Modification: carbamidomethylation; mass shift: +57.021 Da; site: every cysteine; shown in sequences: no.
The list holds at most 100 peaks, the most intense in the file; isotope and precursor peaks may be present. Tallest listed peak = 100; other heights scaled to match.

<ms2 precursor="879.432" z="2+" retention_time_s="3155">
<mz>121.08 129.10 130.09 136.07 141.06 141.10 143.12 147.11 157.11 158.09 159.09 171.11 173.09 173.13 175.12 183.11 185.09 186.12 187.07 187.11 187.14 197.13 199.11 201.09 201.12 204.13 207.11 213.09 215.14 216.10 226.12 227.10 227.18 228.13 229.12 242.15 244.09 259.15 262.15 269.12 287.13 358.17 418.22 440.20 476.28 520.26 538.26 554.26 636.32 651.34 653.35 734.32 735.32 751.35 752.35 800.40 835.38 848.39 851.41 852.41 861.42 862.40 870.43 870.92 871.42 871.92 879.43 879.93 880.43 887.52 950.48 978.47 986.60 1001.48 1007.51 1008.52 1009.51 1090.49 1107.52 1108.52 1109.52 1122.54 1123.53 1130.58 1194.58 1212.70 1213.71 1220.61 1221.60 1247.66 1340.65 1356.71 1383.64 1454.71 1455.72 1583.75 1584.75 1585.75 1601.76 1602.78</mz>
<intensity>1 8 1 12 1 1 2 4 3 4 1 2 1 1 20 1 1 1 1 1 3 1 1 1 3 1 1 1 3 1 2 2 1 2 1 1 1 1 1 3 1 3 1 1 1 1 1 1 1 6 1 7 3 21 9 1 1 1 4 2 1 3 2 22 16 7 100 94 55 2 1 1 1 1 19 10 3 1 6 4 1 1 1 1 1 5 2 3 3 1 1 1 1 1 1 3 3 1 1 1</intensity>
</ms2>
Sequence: RFNFADGAVELYAER
ID confidence: 99%
Lower-ranked matches: none close
Mods: none; Monoisotopic mass: 1756.8533 Da; Explained intensity: 86%; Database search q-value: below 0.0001; Measured neutral mass: 1756.849 Da; Stretches of unproven order: F2-N3, F4-A5
Labelled peaks:
175.12	y1
538.26	y4
651.34	y5
950.48	y8
1007.51	y9
1122.54	y10
1340.65	y12
1601.76	y14
418.22	b3
636.32	b5
751.35	b6
440.20	b8++
978.47	b9
1107.52	b10
554.26	b10++
1220.61	b11
1383.64	b12
1454.71	b13
1583.75	b14
157.11	y1-H2O
158.09	y1-NH3
287.13	y2-NH3
358.17	y3-NH3
520.26	y4-H2O
734.32	b6-NH3
862.40	b8-NH3
1090.49	b10-NH3
870.43	prec-H2O++
870.92	prec-NH3++
879.43	prec++
143.12	internal-AV-CO
171.11	internal-AV
173.09	internal-AE-CO
187.07	internal-AD
201.09	internal-AE
201.12	internal-VE-CO
228.13	internal-GAV
229.12	internal-VE
244.09	internal-ADG
136.07	imm(Y)
735.32	b6-NH3 iso1
752.35	b6 iso1
871.42	prec-NH3++ iso1
871.92	prec-NH3++ iso2
879.93	prec++ iso1
880.43	prec++ iso2
1008.52	y9 iso1
1009.51	y9 iso2
1108.52	b10 iso1
1109.52	b10 iso2
1221.60	b11 iso1
1455.72	b13 iso1
1584.75	b14 iso1
1585.75	b14 iso2
1602.78	y14 iso1

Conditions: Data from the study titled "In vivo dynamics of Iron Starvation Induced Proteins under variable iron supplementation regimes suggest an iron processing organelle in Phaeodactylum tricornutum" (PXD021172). Derived from Phaeodactylum tricornutum. Sample conditions: material: cells. Proteins were subjected to digestion with trypsin. Instrument for these spectra: Q Exactive Plus.